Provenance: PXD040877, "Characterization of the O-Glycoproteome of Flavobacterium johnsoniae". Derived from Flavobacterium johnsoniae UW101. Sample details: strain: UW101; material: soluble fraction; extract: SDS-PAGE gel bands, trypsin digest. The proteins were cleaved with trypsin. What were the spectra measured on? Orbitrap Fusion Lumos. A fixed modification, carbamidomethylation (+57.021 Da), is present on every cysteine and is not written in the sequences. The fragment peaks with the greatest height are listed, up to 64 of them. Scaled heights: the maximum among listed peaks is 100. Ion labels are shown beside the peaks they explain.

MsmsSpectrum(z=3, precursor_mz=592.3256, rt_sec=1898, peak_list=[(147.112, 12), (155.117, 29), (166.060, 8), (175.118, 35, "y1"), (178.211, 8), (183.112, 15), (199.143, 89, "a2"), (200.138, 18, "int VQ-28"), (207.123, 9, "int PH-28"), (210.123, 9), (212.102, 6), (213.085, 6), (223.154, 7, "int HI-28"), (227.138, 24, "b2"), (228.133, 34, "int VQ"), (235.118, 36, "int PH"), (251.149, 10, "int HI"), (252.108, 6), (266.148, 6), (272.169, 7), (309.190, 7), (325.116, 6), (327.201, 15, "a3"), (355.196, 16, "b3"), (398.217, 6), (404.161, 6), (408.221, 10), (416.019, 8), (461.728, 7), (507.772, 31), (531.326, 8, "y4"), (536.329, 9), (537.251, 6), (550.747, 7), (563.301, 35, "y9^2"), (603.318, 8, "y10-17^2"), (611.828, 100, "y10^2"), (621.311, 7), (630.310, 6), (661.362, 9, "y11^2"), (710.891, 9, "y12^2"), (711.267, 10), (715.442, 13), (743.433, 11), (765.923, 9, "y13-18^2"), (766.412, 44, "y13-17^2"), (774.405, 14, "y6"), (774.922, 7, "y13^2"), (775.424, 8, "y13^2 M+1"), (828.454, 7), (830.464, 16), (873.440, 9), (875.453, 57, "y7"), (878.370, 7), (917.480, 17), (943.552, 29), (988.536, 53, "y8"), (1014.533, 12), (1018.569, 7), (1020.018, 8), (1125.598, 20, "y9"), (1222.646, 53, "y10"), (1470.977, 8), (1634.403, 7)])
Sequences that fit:
1. (+26)-TVQVVPHITNEIKDR | 60%
Neutral mass: 1773.955 Da